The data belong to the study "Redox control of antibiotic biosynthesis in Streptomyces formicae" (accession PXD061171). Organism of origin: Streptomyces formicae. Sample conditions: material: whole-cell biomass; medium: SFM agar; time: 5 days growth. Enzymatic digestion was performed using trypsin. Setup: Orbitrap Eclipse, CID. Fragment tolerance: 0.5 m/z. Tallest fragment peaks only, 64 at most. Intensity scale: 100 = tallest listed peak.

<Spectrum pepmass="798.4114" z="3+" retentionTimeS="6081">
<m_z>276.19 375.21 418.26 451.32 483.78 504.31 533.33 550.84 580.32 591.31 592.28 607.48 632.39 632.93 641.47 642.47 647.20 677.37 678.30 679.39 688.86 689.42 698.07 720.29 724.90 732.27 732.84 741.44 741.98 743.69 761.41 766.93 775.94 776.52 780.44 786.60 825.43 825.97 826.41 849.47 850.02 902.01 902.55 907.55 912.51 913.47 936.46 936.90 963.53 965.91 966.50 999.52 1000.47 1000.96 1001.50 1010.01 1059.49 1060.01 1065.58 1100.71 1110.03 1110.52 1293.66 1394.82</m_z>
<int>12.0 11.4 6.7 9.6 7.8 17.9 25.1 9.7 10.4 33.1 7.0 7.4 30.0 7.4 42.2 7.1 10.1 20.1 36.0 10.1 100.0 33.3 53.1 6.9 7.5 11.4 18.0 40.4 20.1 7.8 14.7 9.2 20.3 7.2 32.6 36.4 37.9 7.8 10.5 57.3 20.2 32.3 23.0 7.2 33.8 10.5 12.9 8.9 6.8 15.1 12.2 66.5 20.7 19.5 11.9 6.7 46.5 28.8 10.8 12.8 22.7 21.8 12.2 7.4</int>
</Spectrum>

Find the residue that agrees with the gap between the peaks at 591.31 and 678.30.
The two peaks differ by 86.99; this matches serine (S), residue mass 87.03.

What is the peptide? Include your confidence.
(tmtpro)-TTINTMVDTLSSFSSEVTR
Probability correct: 99%

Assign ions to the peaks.
276.19 is y2 | 375.21 is y3 | 418.26 is b5^2+ | 483.78 is b6^2+ | 504.31 is y4 | 533.33 is b7^2+ | 591.31 is y5 | 592.28 is y5 13C | 607.48 is y11^2+ | 632.39 is b9-H2O^2+ | 641.47 is b9^2+ | 678.30 is y6 | 679.39 is y6 13C | 688.86 is b10-H2O^2+ | 698.07 is b10^2+ | 741.44 is b11^2+ | 775.94 is b12-H2O^2+ | 825.43 is y7 | 849.47 is b13-H2O^2+ | 902.01 is b14^2+ | 912.51 is y8 | 913.47 is y8 13C | 936.46 is b15-H2O^2+ | 966.50 is b6 | 999.52 is y9 | 1000.47 is y9 13C | 1000.96 is b16-H2O^2+ | 1010.01 is b16^2+ | 1059.49 is b17^2+ | 1065.58 is b7 | 1110.03 is b18^2+ | 1394.82 is b10